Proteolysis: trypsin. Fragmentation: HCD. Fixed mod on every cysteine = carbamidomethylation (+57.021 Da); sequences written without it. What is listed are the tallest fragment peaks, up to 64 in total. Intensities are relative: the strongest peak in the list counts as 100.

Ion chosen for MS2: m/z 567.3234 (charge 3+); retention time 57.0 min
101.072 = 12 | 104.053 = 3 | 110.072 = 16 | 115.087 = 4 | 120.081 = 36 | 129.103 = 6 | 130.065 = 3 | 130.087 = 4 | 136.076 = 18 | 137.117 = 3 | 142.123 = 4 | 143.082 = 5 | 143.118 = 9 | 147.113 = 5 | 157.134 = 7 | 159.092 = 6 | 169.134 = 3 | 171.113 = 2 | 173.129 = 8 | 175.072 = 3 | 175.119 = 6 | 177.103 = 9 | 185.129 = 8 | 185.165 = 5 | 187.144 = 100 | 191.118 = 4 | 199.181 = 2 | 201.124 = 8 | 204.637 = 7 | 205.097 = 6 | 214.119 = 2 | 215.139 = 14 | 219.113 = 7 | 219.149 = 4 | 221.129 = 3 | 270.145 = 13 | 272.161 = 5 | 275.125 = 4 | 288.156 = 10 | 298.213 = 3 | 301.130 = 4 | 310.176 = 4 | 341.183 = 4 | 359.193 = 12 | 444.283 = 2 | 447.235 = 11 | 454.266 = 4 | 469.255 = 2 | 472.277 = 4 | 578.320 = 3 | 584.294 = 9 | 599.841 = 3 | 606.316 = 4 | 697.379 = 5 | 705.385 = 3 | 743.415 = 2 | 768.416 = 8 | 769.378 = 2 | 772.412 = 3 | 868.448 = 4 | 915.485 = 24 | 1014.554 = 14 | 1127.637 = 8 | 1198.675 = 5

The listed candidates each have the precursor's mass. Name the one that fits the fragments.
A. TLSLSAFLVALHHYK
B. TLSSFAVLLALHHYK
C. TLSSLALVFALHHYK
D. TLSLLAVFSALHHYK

Option: C; peptide: TLSSLALVFALHHYK. b and y ions matched: 11 for A, 8 for B, 13 for C and 8 for D.

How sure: high, 99%
Identified fragments: 187.144 (a2), 120.081 (immonium F), 915.485 (y7), 136.076 (immonium Y), 110.072 (immonium H), 1014.554 (y8), 215.139 (b2), 270.145 (int(LSS-H2O)), 359.193 (int(SSLA)), 447.235 (y3), 288.156 (int(LSS)), 584.294 (y4), 1127.637 (y9), 768.416 (y6), 185.129 (int(LA)), 201.124 (int(LS)), 173.129 (int(LS-CO)), 157.134 (int(LA-CO)), 219.113 (int(FA)), 129.103 (y1-H2O), 147.113 (y1), 697.379 (y5), 1198.675 (y10), 272.161 (int(SLA)), 275.125 (int(HH)), 301.130 (int(HY)), 130.087 (y1-NH3), 191.118 (int(FA-CO)), 310.176 (y2), 298.213 (int(LAL)), 175.072 (int(SS)), 599.841 (y10 2+), 469.255 (int(FALH)), 743.415 (y13 2+)